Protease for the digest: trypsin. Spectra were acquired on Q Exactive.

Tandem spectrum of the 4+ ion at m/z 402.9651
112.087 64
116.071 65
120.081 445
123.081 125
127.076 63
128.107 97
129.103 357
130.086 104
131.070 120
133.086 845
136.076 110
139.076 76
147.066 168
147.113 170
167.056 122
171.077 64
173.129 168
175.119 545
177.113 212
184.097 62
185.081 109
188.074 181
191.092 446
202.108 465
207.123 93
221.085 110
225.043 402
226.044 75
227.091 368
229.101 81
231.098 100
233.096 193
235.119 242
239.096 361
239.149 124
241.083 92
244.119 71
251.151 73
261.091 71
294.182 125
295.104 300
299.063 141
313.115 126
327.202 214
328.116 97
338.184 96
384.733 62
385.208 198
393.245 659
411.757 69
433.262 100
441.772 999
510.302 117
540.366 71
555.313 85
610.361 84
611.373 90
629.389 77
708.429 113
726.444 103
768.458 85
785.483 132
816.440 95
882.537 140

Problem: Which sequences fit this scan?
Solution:
* MEESIHPPMIIRR, probability 0.99

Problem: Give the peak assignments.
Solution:
112.087 → imm R-NH3
175.119 → y1
233.096 → a2
261.091 → b2
338.184 → internal-SIH
384.733 → y6-NH3++
393.245 → y6++
433.262 → y7-NH3++
441.772 → y7++
510.302 → y8++
540.366 → y4-NH3
610.361 → y10++
611.373 → internal-PMIIR
708.429 → internal-PPMIIR
768.458 → y6-NH3
785.483 → y6
882.537 → y7

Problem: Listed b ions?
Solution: b2.